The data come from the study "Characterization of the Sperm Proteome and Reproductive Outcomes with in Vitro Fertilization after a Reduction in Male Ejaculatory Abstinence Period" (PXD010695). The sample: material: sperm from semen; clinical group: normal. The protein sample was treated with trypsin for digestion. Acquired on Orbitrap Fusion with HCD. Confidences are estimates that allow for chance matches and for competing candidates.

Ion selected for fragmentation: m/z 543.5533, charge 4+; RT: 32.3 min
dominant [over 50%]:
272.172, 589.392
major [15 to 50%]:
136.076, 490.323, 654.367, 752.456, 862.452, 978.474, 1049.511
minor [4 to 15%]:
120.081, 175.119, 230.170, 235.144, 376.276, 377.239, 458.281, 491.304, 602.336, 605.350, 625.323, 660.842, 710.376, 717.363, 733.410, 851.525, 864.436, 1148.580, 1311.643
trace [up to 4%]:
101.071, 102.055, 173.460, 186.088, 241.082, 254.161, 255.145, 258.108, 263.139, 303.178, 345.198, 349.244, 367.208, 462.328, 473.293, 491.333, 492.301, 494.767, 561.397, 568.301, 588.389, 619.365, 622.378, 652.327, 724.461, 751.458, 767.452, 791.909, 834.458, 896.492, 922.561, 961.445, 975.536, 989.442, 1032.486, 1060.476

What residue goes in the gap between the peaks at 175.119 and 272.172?
The interval measures 97.053 and matches proline (P), residue mass 97.053.

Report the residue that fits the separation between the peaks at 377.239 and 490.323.
Observed 113.084, residue mass 113.084, matched to leucine or isoleucine (L/I).

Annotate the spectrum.
ion	m/z
y1	175.119
y2	272.172
y6++	494.767
y7++	568.301
y8++	625.323
y9++	660.842
y10++	710.376
y11++	791.909
b1	377.239
b2	490.323
b3	589.392
b4	752.456
b5	851.525
b6	922.561
y2-H2O	254.161
y2-NH3	255.145
y9-NH3++	652.327
a1	349.244
a2	462.328
a3	561.397
a4	724.461
int(AN)	186.088
int(VY-CO)	235.144
int(VY)	263.139
int(K[TMT6plex]D)	473.293
int(DEK[TMT6plex])	602.336
int(DEK[TMT6plex]D)	717.363
imm. E	102.055
imm. F	120.081
imm. Y	136.076
intact tag	230.170

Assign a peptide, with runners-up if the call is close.
#1 [TMT6plex]-FLVYVANFDEK[TMT6plex]DPR (secure, 99%)